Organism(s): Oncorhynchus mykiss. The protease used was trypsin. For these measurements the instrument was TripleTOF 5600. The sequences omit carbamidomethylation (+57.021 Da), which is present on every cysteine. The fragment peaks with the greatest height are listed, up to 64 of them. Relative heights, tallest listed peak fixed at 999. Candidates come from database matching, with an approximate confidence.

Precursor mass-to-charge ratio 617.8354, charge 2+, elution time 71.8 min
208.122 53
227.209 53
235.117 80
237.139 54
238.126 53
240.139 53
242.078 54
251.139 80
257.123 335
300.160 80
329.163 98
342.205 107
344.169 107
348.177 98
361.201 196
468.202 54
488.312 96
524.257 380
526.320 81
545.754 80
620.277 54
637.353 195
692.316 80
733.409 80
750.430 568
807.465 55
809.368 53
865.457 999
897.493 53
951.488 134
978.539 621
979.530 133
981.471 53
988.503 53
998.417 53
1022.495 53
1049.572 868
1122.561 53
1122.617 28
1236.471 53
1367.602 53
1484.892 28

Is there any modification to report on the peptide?
Negative.

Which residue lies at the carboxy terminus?
R = arginine.

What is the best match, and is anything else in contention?
GQAIDLLYWR
Confidence: 0.99
Competing matches: -

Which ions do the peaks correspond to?
361.201 y2+, 524.257 y3+, 637.353 y4+, 750.430 y5+, 865.457 y6+, 978.539 y7+, 1049.572 y8+, 257.123 b3+, 344.169 y2-NH3+, 733.409 y5-NH3+, 468.202 b5-NH3+

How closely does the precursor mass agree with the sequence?
+4.6 ppm, based on a calculated m/z of 617.8326.

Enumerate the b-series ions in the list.
b3.